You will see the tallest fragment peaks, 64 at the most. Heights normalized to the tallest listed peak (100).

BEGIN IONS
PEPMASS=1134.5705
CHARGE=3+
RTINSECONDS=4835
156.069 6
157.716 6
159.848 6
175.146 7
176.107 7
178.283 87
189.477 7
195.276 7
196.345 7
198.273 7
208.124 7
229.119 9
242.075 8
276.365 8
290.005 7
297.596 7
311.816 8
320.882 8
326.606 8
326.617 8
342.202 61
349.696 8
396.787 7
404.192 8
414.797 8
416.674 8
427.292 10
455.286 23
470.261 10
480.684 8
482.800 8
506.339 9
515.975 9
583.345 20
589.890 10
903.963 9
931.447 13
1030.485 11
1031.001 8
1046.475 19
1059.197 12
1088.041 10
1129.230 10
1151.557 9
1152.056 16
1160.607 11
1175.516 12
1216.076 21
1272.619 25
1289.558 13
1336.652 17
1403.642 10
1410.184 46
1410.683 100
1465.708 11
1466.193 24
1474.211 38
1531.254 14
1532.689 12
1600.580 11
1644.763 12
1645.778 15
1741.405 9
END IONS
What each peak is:
ion	m/z
y7	931.447
y8	1046.475
y9	1175.516
y10	1289.558
y13	1644.763
y17^2	1030.485
y19^2	1151.557
y20^2	1216.076
y21^2	1272.619
y22^2	1336.652
y23^2	1410.184
y24^2	1474.211
b2	229.119
b3	342.202
b4	455.286
b5	583.345
y24-NH3^2	1465.708
a4	427.292
int. QFQ	404.192
int. DLIQ	470.261
y19^2 13C	1152.056
y23^2 13C	1410.683
y13 13C	1645.778
Best match: LDLIQFQLEEIESAKLELNEDEQLQEER
Certainty: confident, 99%
Other possibilities: none
PTMs: none
Calculated mass: 3400.6886 Da
Precursor error: +0.3 ppm
Share of listed intensity explained: 55%
Species: Bacillus subtilis
Order not fixed by the main ion series: L1-D2, E10-I11, E12-K15, L16-L18, E22-R28

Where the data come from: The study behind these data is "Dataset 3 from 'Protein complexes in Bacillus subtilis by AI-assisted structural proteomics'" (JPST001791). Species of origin: Bacillus subtilis subsp. subtilis str. 168. Proteins were subjected to digestion with trypsin. Instrument of acquisition: Orbitrap Fusion Lumos.